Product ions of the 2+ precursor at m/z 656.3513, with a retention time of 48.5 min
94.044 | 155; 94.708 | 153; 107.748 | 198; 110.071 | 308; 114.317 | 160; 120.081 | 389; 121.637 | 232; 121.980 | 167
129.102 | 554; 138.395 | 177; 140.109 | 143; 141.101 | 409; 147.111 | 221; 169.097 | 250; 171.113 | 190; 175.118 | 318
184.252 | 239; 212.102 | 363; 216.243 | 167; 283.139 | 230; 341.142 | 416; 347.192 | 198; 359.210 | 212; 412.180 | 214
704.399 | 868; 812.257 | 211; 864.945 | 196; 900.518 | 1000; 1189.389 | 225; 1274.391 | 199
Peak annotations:
900.518	y8
704.399	y6
129.102	y1-H2O
141.101	a2
120.081	immonium F
212.102	internal PN
169.097	b2
283.139	b3
147.111	y1
412.180	b4
347.192	y3
Putative peptide: APNEPVPFIAEK [firm, 99%]
Chemical formula: C61H94N14O18 | Theoretical neutral mass: 1310.6871 Da | Mass error: +0.8 ppm | Intensity explained: 54% | Bonds covered: 6 of 11 | Protein: Dipeptidyl peptidase 3 (ASPBRDRAFT_44409, A0A1L9UIK4) | Residues: 419-430 | Precursor neutral mass: 1310.688 Da | Residues whose order the peaks leave open: A1-P2, P5-V6, P7-I9, A10-E11

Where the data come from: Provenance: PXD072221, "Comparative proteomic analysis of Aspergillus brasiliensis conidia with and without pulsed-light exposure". Source organism: Aspergillus brasiliensis CBS 101740. Sample conditions: strain: CBS 101740; material: conidia; treatment: pulsed light; dose: 1.24 J/cm2. The sample was digested using trypsin. Measurements were performed with Q Exactive HF as the instrument.